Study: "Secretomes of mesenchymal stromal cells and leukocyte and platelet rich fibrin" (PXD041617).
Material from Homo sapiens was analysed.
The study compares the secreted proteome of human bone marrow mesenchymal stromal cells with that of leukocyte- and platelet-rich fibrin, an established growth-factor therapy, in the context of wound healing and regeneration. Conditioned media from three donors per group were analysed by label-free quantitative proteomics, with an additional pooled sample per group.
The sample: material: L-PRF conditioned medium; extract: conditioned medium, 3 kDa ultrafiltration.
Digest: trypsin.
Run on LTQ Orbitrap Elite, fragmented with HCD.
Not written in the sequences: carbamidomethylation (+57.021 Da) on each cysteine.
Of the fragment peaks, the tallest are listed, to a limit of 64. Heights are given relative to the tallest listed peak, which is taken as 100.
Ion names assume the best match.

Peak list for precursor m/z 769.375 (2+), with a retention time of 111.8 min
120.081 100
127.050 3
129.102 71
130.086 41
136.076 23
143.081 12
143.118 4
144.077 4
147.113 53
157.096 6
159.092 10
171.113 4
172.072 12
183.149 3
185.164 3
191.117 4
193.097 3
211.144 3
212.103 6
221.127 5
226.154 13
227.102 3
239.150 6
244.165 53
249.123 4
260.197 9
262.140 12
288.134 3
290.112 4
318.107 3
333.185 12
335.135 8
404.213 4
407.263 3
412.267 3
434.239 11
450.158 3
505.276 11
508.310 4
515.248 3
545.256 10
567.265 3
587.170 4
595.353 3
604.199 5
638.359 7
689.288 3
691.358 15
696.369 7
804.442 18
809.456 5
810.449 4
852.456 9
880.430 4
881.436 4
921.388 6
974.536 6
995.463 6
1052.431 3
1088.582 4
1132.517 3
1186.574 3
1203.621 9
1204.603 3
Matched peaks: {"y1-H2O": 129.102, "y1-NH3": 130.086, "immonium Y": 136.076, "a2": 144.077, "y1": 147.113, "immonium W": 159.092, "b2": 172.072, "b3-NH3": 318.107, "b3": 335.135, "y3": 434.239, "b4": 450.158, "y4": 505.276, "b6-NH3": 604.199, "y5": 691.358, "y6": 804.442, "y8": 974.536, "y9": 1088.582, "y10-NH3": 1186.574, "y10": 1203.621}
Best match: NGYDNGIIWATWK [99%]
Mods: none; Formula: C72H100N18O20; Monoisotopic mass: 1536.7361 Da; Matched intensity: 45%; Bonds covered: 9 of 12; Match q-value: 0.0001; Measured neutral mass: 1536.735 Da; Peptide ends: one end was not made by the enzyme; Residues whose order the peaks leave open: N1-G2, G6-I7, T11-W12